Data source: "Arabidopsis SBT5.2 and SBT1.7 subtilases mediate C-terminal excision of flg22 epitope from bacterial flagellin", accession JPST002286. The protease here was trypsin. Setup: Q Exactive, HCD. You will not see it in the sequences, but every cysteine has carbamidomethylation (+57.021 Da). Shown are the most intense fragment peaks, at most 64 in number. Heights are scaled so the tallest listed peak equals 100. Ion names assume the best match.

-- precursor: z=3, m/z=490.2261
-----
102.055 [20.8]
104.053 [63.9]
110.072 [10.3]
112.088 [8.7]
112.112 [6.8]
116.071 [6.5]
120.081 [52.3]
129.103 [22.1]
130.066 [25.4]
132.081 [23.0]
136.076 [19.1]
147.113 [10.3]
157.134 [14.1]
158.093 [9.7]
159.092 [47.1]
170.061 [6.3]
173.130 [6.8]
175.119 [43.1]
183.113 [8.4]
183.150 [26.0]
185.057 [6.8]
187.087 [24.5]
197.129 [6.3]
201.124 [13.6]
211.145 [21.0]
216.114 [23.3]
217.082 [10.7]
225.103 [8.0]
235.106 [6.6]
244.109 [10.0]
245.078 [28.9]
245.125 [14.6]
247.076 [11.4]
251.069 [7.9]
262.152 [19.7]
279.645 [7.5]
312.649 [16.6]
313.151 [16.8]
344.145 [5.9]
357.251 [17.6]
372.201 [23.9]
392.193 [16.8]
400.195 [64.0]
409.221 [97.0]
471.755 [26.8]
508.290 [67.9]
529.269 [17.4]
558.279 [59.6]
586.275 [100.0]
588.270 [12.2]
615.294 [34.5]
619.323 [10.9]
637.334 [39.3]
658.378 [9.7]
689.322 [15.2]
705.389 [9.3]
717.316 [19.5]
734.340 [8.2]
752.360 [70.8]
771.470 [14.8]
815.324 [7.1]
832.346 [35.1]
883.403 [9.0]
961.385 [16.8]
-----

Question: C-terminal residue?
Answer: Arginine [R].

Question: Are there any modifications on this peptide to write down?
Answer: Modifications to report: none.

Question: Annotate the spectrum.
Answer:
m/z 102.055: E immonium
m/z 104.053: M immonium
m/z 112.088: R-NH3 immonium
m/z 120.081: F immonium
m/z 158.093: y1-NH3
m/z 159.092: W immonium
m/z 175.119: y1
m/z 217.082: internal DE-CO
m/z 245.078: internal DE
m/z 245.125: y2-NH3
m/z 247.076: internal MD
m/z 262.152: y2
m/z 344.145: internal DEV
m/z 372.201: a4
m/z 392.193: y3-NH3
m/z 400.195: b4
m/z 409.221: y3
m/z 508.290: y4
m/z 558.279: a5
m/z 586.275: b5
m/z 619.323: y5-H2O
m/z 637.334: y5
m/z 689.322: a6
m/z 717.316: b6
m/z 752.360: y6
m/z 815.324: b7-NH3
m/z 832.346: b7
m/z 883.403: y7
m/z 961.385: b8

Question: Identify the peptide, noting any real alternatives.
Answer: RDGAWMDEVFSR (confidence 0.99)

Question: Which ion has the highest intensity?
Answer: Ion: b5. m/z: 586.275. Corresponds to the first 5 residues (RDGAW), charge 1+.